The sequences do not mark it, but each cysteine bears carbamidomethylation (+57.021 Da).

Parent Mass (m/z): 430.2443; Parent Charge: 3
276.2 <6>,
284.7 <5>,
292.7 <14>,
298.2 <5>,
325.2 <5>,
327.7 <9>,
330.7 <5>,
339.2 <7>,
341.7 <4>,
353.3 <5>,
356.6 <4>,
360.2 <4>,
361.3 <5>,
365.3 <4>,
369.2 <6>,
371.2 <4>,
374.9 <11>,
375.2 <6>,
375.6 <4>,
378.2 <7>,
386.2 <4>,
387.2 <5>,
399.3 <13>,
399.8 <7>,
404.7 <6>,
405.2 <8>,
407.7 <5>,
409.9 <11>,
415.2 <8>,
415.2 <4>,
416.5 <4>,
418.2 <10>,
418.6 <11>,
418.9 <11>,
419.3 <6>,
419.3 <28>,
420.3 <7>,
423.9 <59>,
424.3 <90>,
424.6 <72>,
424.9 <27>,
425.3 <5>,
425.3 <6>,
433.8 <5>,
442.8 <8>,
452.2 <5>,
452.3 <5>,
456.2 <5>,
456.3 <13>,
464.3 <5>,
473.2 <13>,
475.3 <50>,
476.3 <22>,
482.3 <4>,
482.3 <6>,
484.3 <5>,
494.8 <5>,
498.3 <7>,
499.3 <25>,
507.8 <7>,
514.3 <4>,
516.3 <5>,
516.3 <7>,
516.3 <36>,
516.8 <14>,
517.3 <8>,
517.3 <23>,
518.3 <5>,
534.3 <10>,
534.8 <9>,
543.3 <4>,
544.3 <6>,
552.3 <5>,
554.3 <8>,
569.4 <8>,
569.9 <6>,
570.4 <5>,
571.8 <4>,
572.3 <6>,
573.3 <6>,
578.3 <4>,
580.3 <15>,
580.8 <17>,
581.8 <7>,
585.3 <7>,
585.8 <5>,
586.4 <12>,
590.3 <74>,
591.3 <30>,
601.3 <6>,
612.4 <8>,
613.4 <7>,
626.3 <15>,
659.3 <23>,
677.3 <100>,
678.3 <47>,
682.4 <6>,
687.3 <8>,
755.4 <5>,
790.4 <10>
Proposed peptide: KKLELSDNRVS
P(correct): 99%
PTMs: none | Theoretical neutral mass: 1287.7147 Da | Precursor mass error: -2.8 ppm | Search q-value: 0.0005 | Observed mass: 1287.711 Da
Interpreted peaks: y3 361.3, prec-H2O 3+ 424.3, y4 475.3, y4 isotope 476.3, b4 499.3, y9 2+ 516.8, y10 2+ 580.8, y5 590.3, y5 isotope 591.3, b5 612.4, y6 677.3, y6 isotope 678.3, y7 790.4

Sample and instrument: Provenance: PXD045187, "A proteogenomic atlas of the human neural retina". The sample originates from Homo sapiens. Sample details: material: neural retina; clinical group: healthy (no visual impairment). The digest was prepared with chymotrypsin. The mass spectrometer used for acquisition was timsTOF Pro 2. Low-resolution MS/MS; allow 0.5 m/z on fragment masses.